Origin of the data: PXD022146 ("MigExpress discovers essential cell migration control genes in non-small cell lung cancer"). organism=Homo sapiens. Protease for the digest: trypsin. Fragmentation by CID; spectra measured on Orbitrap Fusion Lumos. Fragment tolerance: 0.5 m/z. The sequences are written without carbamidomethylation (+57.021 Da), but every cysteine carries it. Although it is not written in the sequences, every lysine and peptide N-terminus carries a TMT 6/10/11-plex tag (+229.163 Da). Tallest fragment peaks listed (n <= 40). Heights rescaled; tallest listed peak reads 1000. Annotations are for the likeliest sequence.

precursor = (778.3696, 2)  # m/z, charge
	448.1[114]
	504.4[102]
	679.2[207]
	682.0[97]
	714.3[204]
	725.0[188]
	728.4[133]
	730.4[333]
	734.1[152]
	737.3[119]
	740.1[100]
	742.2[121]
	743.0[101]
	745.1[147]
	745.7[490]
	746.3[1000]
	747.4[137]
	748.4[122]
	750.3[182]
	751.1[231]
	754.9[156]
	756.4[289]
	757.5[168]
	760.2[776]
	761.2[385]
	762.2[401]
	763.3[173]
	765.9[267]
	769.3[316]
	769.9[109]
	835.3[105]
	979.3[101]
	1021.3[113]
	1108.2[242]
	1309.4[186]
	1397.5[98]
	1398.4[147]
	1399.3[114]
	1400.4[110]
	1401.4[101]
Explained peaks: 769.3 precursor-H2O²⁺, 679.2 b4, 750.3 a5, 448.1 b1, 1021.3 y13, 835.3 b6
Possible sequences:
  W(+31.99)SSGVGGSGGGSSGR 0.40